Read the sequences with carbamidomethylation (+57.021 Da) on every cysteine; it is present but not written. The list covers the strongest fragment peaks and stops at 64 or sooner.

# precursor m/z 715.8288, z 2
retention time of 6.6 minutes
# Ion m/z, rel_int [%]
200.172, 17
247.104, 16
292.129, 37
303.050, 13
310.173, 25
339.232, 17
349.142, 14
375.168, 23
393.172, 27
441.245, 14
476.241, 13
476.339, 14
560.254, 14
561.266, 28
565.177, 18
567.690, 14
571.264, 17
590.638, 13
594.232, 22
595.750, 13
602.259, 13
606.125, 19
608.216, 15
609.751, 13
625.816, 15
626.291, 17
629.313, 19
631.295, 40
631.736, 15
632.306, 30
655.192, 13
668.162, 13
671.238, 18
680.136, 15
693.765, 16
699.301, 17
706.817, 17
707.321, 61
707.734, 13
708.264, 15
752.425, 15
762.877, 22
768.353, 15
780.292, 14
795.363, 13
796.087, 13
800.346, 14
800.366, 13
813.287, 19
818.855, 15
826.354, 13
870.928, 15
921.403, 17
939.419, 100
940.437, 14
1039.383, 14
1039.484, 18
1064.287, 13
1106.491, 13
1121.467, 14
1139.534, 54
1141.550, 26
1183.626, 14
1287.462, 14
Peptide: YQTVGNHASYYK, 0.99
PTMs: none; Theoretical neutral mass: 1429.6626 Da; Precursor mass error: -13.7 ppm; Cleavages seen: 7 of 11; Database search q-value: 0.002; Neutral mass: 1429.643 Da; Peptide ends: one end was not made by the enzyme
Peak identities:
310.173,y2
560.254,y4
631.295,y5
768.353,y6
939.419,y8
1139.534,y10
292.129,b2
393.172,b3
800.366,b7
1121.467,b10
921.403,y8-H2O
561.266,y10-H2O^2
375.168,b3-H2O
706.817,p-H2O^2
707.321,p-NH3^2

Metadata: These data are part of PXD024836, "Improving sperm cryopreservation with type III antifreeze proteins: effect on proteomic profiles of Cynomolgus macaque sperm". Experimental condition: organism: Macaca fascicularis; material: sperm. enzyme=trypsin. Measured on timsTOF Pro.